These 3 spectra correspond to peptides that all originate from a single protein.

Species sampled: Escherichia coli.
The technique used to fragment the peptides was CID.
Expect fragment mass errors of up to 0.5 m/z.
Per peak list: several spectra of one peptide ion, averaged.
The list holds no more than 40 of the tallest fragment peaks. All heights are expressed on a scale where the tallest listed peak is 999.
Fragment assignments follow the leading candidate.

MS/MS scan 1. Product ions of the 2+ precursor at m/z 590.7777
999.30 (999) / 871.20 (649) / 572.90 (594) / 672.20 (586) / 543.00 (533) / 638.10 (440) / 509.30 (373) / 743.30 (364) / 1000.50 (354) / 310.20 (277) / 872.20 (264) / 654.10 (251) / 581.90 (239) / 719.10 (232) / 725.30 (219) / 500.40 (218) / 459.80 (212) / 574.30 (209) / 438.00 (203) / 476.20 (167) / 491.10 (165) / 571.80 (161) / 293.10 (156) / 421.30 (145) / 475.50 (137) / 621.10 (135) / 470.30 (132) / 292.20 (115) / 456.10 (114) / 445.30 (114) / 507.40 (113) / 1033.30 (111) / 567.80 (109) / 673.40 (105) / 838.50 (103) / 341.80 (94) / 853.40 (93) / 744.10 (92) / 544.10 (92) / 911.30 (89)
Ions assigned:
| m/z | ion |
|---|---|
| 310.20 | y2 |
| 438.00 | y3 |
| 509.30 | y4 |
| 638.10 | y5 |
| 543.00 | b6 |
| 672.20 | b7 |
| 743.30 | b8 |
| 871.20 | b9 |
| 999.30 | b10 |
| 491.10 | y4-H2O |
| 621.10 | y5-NH3 |
| 654.10 | b7-H2O |
| 725.30 | b8-H2O |
| 581.90 | precursor-H2O++ |
| 544.10 | b6 M+1 |
| 872.20 | b9 M+1 |
Suggested sequence: AVGDSLEAQQY 0.99

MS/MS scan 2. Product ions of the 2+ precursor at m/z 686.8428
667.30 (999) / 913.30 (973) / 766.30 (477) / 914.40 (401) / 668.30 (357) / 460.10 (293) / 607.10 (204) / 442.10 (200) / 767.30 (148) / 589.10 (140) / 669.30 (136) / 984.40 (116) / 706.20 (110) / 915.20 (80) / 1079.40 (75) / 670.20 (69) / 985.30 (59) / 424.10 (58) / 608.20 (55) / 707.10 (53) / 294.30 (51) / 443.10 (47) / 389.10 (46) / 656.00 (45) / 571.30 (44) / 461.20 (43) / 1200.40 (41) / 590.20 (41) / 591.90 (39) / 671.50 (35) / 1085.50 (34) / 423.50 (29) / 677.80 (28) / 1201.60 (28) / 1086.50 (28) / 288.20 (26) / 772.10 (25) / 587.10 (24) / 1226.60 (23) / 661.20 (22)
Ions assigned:
| m/z | ion |
|---|---|
| 667.30 | y5 |
| 766.30 | y6 |
| 913.30 | y7 |
| 984.40 | y8 |
| 1085.50 | y9 |
| 1200.40 | y10 |
| 389.10 | b4 |
| 460.10 | b5 |
| 607.10 | b6 |
| 706.20 | b7 |
| 1079.40 | b10 |
| 1226.60 | b11 |
| 442.10 | b5-H2O |
| 589.10 | b6-H2O |
| 677.80 | precursor-H2O++ |
| 461.20 | b5 M+1 |
| 590.20 | b6-H2O M+1 |
| 608.20 | b6 M+1 |
| 668.30 | y5 M+1 |
| 707.10 | b7 M+1 |
| 767.30 | y6 M+1 |
| 914.40 | y7 M+1 |
| 985.30 | y8 M+1 |
| 1086.50 | y9 M+1 |
| 1201.60 | y10 M+1 |
Suggested sequence: ATDTAFVPFEFK 0.99

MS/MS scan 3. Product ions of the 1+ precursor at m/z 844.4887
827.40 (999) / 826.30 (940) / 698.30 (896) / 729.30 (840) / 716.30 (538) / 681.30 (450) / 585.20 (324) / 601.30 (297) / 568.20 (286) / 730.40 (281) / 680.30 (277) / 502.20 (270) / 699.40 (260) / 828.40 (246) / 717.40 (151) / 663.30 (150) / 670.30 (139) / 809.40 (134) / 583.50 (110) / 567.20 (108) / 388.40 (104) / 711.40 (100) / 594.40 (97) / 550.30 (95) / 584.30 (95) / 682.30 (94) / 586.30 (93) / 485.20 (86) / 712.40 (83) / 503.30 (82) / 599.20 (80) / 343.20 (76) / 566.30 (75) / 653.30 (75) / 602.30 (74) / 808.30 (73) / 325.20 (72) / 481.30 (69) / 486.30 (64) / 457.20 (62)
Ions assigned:
| m/z | ion |
|---|---|
| 502.20 | y5 |
| 601.30 | y6 |
| 729.30 | y7 |
| 457.20 | b4 |
| 585.20 | b6 |
| 698.30 | b7 |
| 485.20 | y5-NH3 |
| 567.20 | b6-H2O |
| 680.30 | b7-H2O |
| 681.30 | b7-NH3 |
| 670.30 | a7 |
| 826.30 | precursor-H2O |
| 827.40 | precursor-NH3 |
| 503.30 | y5 M+1 |
| 586.30 | b6 M+1 |
| 602.30 | y6 M+1 |
| 682.30 | b7-NH3 M+1 |
| 699.40 | b7 M+1 |
| 730.40 | y7 M+1 |
Suggested sequence: DKVNGALK 0.99

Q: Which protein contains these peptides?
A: Glutamine-binding periplasmic protein (glnH, P0AEQ3).

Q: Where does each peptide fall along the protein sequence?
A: ATDTAFVPFEFK (30-41), AVGDSLEAQQY (197-207), DKVNGALK (220-227).

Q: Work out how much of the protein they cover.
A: 12%, that is 31 of 248 residues.